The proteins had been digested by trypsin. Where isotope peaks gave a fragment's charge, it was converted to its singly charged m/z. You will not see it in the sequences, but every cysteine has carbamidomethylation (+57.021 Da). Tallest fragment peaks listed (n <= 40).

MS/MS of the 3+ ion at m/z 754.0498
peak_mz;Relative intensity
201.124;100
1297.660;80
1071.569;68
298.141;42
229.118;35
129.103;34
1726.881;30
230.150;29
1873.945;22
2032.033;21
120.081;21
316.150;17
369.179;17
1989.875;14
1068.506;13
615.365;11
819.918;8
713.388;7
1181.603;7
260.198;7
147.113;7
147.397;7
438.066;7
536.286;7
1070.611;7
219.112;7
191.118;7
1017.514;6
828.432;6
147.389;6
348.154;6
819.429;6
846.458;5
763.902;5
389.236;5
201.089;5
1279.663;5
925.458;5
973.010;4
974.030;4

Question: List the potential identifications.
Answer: DLSAFAETKPEPQTENLEIK (confidence 99%)

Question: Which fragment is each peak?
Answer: 147.113: y1; 260.198: y2; 389.236: y3; 846.458: y7; 1071.569: y9; 536.286: y9(2+); 1297.660: y11; 713.388: y12(2+); 763.902: y13(2+); 828.432: y14(2+); 1726.881: y15; 1873.945: y16; 973.010: y17(2+); 2032.033: y18; 229.118: b2; 316.150: b3; 129.103: y1-H2O; 1279.663: y11-H2O; 819.429: y14-H2O(2+); 819.918: y14-NH3(2+); 298.141: b3-H2O; 369.179: b4-H2O; 201.124: a2; 191.118: int(AF-CO); 201.089: int(AE); 219.112: int(AF); 230.150: int(TK); 348.154: int(FAE); 120.081: immonium F

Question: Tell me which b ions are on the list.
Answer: b2 and b3.

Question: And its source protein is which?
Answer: N-terminal amino-acid N(alpha)-acetyltransferase NatA (LOC113501257, A0A7E5WD85, Trichoplusia ni), residues 150 to 169.

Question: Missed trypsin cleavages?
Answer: None.

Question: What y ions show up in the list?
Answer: y1, y2, y3, y7, y9, y11, y12, y13, y14, y15, y16, y17 and y18.